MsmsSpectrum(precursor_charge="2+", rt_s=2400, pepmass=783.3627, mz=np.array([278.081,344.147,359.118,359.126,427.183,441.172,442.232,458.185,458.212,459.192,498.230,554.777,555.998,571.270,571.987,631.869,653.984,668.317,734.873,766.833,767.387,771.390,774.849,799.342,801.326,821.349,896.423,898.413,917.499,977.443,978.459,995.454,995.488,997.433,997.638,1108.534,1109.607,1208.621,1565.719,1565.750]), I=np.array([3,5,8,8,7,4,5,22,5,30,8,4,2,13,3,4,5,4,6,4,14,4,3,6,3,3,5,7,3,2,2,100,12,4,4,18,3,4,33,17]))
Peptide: NDEVLPVMY[Phospho]IHR
Reliability: probable
Theoretical neutral mass: 1564.7109 Da | Precursor error: -0.0 ppm | Share of listed intensity explained: 60% | Organism: Homo sapiens | Observed mass: 1564.711 Da | Stretches of unproven order: N1-E3, M8-R12
Peak labels:
- y5, 799.342
- y6, 898.413
- y7, 995.454
- y7^2, 498.230
- y8, 1108.534
- y8^2, 554.777
- b3, 359.118
- b4, 458.185
- b5, 571.270
- b6, 668.317
- b7, 767.387
- parent-NH3^2, 774.849
- parent, 1565.719

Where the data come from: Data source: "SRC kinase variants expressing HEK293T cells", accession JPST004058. The material is from Homo sapiens. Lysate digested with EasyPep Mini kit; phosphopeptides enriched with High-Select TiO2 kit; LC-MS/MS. Conditions of this sample: strain: HEK293T; material: cell lysate; extract: TiO2 phosphopeptide enrichment. The protease used was trypsin.